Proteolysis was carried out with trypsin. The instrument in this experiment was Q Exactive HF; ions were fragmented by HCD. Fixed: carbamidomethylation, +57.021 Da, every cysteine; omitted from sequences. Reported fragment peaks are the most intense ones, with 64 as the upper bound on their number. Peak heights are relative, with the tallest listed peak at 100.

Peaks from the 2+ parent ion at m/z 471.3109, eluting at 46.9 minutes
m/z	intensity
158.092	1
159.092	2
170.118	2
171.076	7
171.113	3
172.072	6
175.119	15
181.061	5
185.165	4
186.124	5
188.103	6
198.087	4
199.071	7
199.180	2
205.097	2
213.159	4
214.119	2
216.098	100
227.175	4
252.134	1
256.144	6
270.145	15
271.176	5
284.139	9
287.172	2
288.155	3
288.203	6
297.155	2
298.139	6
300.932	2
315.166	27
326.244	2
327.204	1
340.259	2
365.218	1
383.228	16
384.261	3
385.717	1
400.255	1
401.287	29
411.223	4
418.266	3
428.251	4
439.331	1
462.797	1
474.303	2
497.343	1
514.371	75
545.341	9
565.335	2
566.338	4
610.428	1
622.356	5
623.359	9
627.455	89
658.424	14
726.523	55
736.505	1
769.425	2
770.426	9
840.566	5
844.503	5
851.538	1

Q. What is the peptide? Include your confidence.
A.
1. TNVLIILR, 99%

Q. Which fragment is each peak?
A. y1-NH3 at 158.092, y1 at 175.119, internal-VL-CO at 185.165, internal-NV-CO at 186.124, a2 at 188.103, b2-H2O at 198.087, b2-NH3 at 199.071, internal-LI-CO at 199.180, internal-VL at 213.159, internal-NV at 214.119, b2 at 216.098, internal-LI at 227.175, y2-NH3 at 271.176, a3 at 287.172, y2 at 288.203, b3-H2O at 297.155, b3-NH3 at 298.139, b3 at 315.166, internal-VLI at 326.244, internal-NVL at 327.204, internal-LII at 340.259, y3-NH3 at 384.261, a4 at 400.255, y3 at 401.287, b4-NH3 at 411.223, b4 at 428.251, internal-VLII at 439.331, precursor-NH3++ at 462.797, y4-NH3 at 497.343, y4 at 514.371, y5-NH3 at 610.428, y5 at 627.455, y6 at 726.523, y7 at 840.566